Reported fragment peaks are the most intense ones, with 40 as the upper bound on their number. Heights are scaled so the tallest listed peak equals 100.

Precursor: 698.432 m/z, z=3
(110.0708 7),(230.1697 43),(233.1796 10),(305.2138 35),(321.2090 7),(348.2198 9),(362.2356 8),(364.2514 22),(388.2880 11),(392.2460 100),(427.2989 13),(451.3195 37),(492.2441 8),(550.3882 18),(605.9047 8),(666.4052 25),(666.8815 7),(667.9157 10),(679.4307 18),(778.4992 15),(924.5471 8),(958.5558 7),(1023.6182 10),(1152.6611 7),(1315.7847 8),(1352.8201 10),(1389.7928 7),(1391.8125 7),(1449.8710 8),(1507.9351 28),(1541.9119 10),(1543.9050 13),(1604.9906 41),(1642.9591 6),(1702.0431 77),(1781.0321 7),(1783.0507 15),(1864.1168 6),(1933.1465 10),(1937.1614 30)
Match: (+304.21)-SPPPAEK(+304.21)VEVK(+304.21)
Probability correct: 99%
Modifications: a TMTpro tag on the N-terminus, a TMTpro tag on K7 and a TMTpro tag on K11; Theoretical neutral mass: 2092.2714 Da; Share of listed intensity explained: 62%; Backbone bonds with an ion: 8 of 10; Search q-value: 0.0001; Protein match: BAG family molecular chaperone regulator 3 (Bag3, Q9JLV1); Position in protein: 360-370; Neutral mass: 2092.274 Da; Residues the ladder does not order: P4-E6
Matched peaks:
y1 +K(+304.21) 451.3195
y2 +V 550.3882
y3 +E 679.4307
y4 +V 778.4992
y5^2 +K(+304.21) 605.9047
y8 +PAE 1507.9351
y9 +P 1604.9906
y10 +P 1702.0431
b1 +(+304.21)-S 392.2460
b7 1315.7847
b9 +VE 1543.9050
b10 +V 1642.9591
a1 364.2514
internal-PPPAE 492.2441
internal-PPPAEK(+304.21) 924.5471
internal-PAEK(+304.21)VE 958.5558
whole tag 305.2138

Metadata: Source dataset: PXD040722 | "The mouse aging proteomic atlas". The sample originates from Mus musculus. Conditions of this sample: strain: C57BL/6J; genotype: wild type; mixed in run: ages 6, 15, 24 and 30 months. Protein digestion was performed with trypsin. The data come from Orbitrap Fusion Lumos.